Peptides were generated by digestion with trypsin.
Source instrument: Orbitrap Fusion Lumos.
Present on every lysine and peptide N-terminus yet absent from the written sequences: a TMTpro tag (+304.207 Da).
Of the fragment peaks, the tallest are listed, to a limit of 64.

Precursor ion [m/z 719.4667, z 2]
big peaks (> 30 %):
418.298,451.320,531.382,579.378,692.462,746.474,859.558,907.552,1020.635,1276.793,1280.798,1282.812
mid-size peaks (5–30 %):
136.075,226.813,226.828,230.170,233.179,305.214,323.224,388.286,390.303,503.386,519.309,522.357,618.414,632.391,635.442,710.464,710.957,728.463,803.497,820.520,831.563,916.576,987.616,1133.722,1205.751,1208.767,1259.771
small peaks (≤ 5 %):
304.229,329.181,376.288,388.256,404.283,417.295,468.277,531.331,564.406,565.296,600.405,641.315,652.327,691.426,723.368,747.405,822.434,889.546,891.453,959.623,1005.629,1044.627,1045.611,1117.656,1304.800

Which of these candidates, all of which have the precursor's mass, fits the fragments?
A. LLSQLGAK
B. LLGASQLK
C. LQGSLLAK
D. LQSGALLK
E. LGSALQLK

A; LLSQLGAK. The matched b and y ions number 14 for A, 9 for B, 8 for C, 5 for D and 7 for E.

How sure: 0.99
Peak identities: 418.298 is b1 | 579.378 is y3 | 451.320 is y1 | 746.474 is b4 | 531.382 is b2 | 907.552 is y6 | 692.462 is y4 | 859.558 is b5 | 1020.635 is y7 | 618.414 is b3 | 390.303 is a1 | 305.214 is tag ion | 987.616 is b7 | 522.357 is y2 | 916.576 is b6 | 820.520 is y5 | 728.463 is b4-H2O | 831.563 is a5 | 710.957 is precursor-NH3^2+ | 710.464 is precursor-H2O^2+ | 803.497 is y5-NH3 | 503.386 is a2 | 959.623 is a7 | 600.405 is b3-H2O | 889.546 is y6-H2O | 329.181 is int LSQ